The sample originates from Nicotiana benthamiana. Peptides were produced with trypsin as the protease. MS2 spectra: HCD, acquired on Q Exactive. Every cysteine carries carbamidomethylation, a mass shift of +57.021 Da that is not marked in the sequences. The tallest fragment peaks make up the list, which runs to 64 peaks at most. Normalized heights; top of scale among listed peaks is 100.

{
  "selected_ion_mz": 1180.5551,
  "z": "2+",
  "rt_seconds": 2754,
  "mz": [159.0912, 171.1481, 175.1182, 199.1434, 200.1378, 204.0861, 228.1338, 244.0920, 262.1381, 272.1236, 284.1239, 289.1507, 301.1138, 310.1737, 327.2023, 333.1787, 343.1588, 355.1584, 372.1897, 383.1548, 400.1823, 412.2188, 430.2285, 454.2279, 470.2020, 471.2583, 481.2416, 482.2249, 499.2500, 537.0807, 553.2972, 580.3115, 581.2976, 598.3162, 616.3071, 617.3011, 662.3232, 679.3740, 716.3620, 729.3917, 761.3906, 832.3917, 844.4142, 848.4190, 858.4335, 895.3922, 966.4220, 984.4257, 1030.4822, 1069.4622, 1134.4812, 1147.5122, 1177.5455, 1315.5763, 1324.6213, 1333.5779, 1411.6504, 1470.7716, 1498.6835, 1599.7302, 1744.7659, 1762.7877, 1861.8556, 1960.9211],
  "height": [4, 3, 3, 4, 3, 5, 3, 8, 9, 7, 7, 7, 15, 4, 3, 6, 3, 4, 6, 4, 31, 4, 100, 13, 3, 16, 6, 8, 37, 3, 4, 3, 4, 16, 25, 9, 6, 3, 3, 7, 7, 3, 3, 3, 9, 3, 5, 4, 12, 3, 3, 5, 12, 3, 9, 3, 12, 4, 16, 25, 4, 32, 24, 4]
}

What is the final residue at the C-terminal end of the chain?
Lysine, K.

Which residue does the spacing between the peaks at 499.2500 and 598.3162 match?
With a residue mass of 99.0684, valine (V) matches the gap of 99.0662.

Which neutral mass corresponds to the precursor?
Neutral mass: 2359.096 Da; formula: (m/z − 1.00728) × 2.

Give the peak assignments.
- y2, 262.1381
- y3, 333.1787
- y4, 430.2285
- y5, 616.3071
- y6, 729.3917
- y7, 858.4335
- y9, 1030.4822
- y10, 1177.5455
- y11, 1324.6213
- y12, 1411.6504
- y13, 1498.6835
- y14, 1599.7302
- y15, 1762.7877
- y16, 1861.8556
- y17, 1960.9211
- b3, 272.1236
- b4, 400.1823
- b5, 499.2500
- b6, 598.3162
- y4-H2O, 412.2188
- b4-NH3, 383.1548
- b5-H2O, 481.2416
- b5-NH3, 482.2249
- b6-H2O, 580.3115
- b6-NH3, 581.2976
- b8-H2O, 844.4142
- a4, 372.1897
- a5, 471.2583
- int. VV-CO, 171.1481
- int. VV, 199.1434
- int. QV-CO, 200.1378
- int. QV, 228.1338
- int. DQ, 244.0920
- int. PAD, 284.1239
- int. GDQ, 301.1138
- int. QVV, 327.2023
- int. DQV, 343.1588
- int. WPAD, 470.2020
- Imm-W, 159.0912

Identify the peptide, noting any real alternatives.
VGDQVVYTSSFFGDELWPADK (confident, 99%)

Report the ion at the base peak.
That peak, m/z 430.2285, is y4: the last 4 residues (PADK), charge 1+.

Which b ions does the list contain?
b3, b4, b5 and b6.

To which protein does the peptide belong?
Uncharacterized protein LOC104230935 (LOC104230935, A0A1U7WU73, Nicotiana sylvestris), residues 132 to 152 (not unique: other genes encoding it, 1).

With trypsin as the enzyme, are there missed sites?
No site was missed.